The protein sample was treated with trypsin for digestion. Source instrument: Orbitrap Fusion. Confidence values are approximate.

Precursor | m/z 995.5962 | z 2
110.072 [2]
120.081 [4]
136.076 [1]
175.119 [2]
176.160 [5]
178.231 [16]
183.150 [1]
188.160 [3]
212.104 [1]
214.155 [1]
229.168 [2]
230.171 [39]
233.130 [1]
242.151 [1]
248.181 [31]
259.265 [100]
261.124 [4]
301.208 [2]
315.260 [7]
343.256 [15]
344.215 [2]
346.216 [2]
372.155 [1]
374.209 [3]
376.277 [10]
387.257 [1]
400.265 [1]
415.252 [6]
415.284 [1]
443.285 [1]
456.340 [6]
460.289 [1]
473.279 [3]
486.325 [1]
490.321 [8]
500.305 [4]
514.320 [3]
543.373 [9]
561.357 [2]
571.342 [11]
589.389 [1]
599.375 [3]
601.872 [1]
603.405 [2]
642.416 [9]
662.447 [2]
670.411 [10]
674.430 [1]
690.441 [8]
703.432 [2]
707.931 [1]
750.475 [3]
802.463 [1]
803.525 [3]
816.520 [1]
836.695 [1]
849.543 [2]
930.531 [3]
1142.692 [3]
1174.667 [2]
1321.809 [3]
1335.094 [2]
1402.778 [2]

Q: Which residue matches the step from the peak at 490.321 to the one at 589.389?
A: Delta = 99.068; match: valine (V) (residue mass 99.068).

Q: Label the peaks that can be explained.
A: 376.277 y1, 490.321 y2, 589.389 y3, 703.432 y4, 816.520 y5, 473.279 y6(2+), 343.256 b1, 456.340 b2, 543.373 b3, 690.441 b4, 803.525 b5, 1174.667 b8, 315.260 a1, 662.447 a4, 372.155 internal QNE, 120.081 imm(F), 230.171 whole tag

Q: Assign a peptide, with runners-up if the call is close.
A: {"[TMT6plex]-LISFLQNELNVNK[TMT6plex]": "90%"}

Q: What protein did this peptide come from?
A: Isocitrate dehydrogenase [NADP] (icd, P39126), residues 166 to 178.

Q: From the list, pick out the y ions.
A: y1, y2, y3, y4, y5 and y6.

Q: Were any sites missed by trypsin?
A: Zero.

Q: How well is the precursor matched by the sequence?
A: The computed m/z is 995.5905; the error is therefore +5.7 ppm.